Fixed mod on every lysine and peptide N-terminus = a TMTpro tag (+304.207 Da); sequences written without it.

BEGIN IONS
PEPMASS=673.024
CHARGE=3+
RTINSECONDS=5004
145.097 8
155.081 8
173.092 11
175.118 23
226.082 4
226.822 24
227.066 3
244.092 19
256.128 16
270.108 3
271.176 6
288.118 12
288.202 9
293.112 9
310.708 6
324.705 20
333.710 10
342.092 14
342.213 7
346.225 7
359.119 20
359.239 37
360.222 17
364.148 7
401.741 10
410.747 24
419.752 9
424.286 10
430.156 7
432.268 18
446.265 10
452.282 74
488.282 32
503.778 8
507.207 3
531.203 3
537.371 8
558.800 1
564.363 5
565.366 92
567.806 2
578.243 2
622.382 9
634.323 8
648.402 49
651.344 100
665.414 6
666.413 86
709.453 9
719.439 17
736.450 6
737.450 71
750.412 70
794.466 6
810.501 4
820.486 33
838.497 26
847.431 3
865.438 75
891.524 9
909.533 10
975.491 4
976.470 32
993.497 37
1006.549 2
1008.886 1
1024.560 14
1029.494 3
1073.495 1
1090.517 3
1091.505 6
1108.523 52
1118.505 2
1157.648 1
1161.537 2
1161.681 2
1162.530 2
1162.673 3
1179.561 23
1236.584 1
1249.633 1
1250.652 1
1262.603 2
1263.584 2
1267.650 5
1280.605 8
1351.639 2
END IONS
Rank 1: FLTATADQDVYEALR, probability 99%
Mods: only the fixed ones
Formula: C84[13C]7H142N20[15N]2O29
Theoretical neutral mass: 2016.0489 Da
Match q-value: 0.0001
Protein's organism: Bdellovibrio bacteriovorus
Precursor neutral mass: 2016.050 Da
Order not fixed by the main ion series: none
Peak identities: 175.118 y1, 288.202 y2, 359.239 y3, 488.282 y4, 651.344 y5, 750.412 y6, 865.438 y7, 993.497 y8, 1108.523 y9, 1179.561 y10, 1280.605 y11, 1351.639 y12, 452.282 b1, 565.366 b2, 666.413 b3, 737.450 b4, 838.497 b5, 909.533 b6, 1024.560 b7, 1267.650 b9, 271.176 y2-NH3, 342.213 y3-NH3, 634.323 y5-NH3, 847.431 y7-H2O, 975.491 y8-H2O, 976.470 y8-NH3, 1090.517 y9-H2O, 1091.505 y9-NH3, 1162.530 y10-NH3, 1262.603 y11-H2O, 1263.584 y11-NH3, 648.402 b3-H2O, 719.439 b4-H2O, 820.486 b5-H2O, 891.524 b6-H2O, 1006.549 b7-H2O, 1249.633 b9-H2O, 424.286 a1, 537.371 a2, 709.453 a4, 810.501 a5, 145.097 internal-TA-CO, 155.081 internal-TA-H2O, 173.092 internal-TA, 244.092 internal-DQ, 270.108 internal-TAD-H2O, 288.118 internal-TAD, 293.112 internal-YE, 359.119 internal-DQD, 364.148 internal-YEA, 430.156 internal-ADQD, 507.207 internal-DVYE

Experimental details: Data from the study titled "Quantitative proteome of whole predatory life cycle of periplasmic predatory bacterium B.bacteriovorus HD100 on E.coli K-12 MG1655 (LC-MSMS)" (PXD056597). Species: Bdellovibrio bacteriovorus HD100. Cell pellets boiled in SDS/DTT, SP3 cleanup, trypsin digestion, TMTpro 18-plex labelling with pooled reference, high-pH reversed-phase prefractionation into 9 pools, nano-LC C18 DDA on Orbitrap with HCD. The sample was digested using trypsin. MS instrument: Orbitrap Fusion Lumos.